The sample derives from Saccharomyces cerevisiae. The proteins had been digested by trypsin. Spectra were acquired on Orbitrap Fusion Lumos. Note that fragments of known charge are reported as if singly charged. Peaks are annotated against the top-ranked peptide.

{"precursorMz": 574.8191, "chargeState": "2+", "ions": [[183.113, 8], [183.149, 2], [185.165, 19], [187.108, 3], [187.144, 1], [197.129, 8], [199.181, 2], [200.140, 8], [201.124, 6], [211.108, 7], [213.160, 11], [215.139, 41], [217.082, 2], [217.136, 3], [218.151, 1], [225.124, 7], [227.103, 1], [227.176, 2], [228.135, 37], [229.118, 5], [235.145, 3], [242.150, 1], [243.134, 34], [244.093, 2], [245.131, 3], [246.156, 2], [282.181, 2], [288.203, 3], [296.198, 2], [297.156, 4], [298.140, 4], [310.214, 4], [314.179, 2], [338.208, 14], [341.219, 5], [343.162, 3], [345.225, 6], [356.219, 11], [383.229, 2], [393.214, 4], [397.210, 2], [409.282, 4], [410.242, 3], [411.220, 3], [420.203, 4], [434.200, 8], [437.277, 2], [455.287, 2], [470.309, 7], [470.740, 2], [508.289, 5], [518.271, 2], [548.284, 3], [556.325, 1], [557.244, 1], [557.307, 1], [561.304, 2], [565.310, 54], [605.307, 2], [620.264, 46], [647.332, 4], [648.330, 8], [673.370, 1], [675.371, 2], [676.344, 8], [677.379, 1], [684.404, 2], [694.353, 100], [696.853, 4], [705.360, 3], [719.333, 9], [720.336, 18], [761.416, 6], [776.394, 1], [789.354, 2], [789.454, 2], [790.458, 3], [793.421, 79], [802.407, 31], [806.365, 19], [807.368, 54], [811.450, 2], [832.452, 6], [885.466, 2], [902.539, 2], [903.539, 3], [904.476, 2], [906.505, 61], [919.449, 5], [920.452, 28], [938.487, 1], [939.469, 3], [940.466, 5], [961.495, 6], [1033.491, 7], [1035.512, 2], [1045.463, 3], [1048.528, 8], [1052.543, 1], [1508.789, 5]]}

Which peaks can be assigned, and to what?
y2+: 288.203
y3+: 345.225
y4+: 508.289
y5+: 565.310
y6+: 694.353
y7+: 793.421
y7++: 397.210
y8+: 906.505
b2+: 243.134
b3+: 356.219
b4+: 455.287
y5-NH3+: 548.284
y6-H2O+: 676.344
y7-NH3+: 776.394
b2-H2O+: 225.124
b3-H2O+: 338.208
b4-H2O+: 437.277
a2+: 215.139
int LV-CO: 185.165
int LL-CO: 199.181
int VE-CO: 201.124
int VE-H2O: 211.108
int LV: 213.160
int LL: 227.176
int VE: 229.118

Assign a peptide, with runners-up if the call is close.
ELLVEGYGLR
Certainty: secure, 99%

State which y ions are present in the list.
y2, y3, y4, y5, y6, y7 and y8.

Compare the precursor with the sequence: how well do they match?
Calc. m/z 574.8191, error -0.1 ppm.

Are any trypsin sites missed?
Missed cleavages: none.